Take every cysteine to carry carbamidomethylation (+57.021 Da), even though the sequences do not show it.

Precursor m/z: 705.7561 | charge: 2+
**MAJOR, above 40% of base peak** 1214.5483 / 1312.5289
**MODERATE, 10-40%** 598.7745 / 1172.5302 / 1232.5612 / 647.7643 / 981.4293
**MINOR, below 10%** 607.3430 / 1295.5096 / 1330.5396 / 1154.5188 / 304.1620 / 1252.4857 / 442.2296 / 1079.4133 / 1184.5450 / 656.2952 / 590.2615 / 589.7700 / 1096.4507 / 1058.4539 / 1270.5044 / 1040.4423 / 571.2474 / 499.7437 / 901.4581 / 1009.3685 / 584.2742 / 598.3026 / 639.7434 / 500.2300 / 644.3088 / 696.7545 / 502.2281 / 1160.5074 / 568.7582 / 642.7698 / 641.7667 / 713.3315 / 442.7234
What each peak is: 304.1620: y2; 1079.4133: y7; 644.3088: b5; 502.2281: y4-H3PO4; 981.4293: y7-H3PO4; 1096.4507: y8-H3PO4; 713.3315: b6-H3PO4; 1009.3685: b8-H3PO4; 696.7545: prec-H2O++
Best match: SEDRRS(ph)S(ph)EER 85%; else S(ph)EDRRSS(ph)EER 5%
PTMs: phosphorylation on S6 and phosphorylation on S7
Calculated mass: 1409.4974 Da
Mass error: +0.2 ppm
Intensity explained: 9%
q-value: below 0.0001
From protein: Putative RNA-binding protein Luc7-like 2 (LUC7L2, Q9Y383)
Measured neutral mass: 1409.498 Da

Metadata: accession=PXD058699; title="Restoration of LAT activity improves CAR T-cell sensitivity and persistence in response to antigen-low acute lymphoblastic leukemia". The sample was obtained from Homo sapiens. Protein digestion was performed with trypsin. Instrument = Q Exactive HF-X. The software merged each recognised isotope cluster into one peak at charge 1.